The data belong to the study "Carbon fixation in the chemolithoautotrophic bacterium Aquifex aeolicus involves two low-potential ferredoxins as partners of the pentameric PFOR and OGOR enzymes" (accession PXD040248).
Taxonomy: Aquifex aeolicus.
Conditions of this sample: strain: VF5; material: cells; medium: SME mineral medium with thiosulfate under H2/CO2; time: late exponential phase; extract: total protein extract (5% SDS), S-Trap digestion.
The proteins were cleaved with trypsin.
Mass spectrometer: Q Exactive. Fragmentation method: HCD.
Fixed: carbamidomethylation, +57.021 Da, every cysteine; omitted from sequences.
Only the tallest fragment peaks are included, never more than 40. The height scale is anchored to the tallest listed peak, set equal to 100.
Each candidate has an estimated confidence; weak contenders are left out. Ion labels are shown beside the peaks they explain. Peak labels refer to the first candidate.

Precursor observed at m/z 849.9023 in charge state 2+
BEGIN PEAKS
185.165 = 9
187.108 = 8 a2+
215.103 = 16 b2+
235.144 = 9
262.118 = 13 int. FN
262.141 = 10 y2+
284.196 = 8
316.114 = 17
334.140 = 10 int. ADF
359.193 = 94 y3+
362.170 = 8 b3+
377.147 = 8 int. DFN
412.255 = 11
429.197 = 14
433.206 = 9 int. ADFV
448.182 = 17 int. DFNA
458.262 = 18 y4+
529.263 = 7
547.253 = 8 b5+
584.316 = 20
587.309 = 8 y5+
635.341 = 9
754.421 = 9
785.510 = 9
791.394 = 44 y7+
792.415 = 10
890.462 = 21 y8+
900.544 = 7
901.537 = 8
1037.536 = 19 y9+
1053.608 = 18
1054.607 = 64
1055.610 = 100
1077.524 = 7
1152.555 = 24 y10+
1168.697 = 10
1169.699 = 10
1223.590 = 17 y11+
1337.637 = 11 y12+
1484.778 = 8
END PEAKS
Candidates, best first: {"VDFNADFVGFEVPDK": "99%"}
Formula: C79H111N17O25
Calculated monoisotopic mass: 1697.7937 Da
Error: -2.2 ppm
Explained intensity: 50%
Cleavages seen: 11 of 14
From protein: Hypoxanthine-guanine phosphoribosyltransferase (hpt, O66821)
Position in protein: 140-154
Observed mass: 1697.790 Da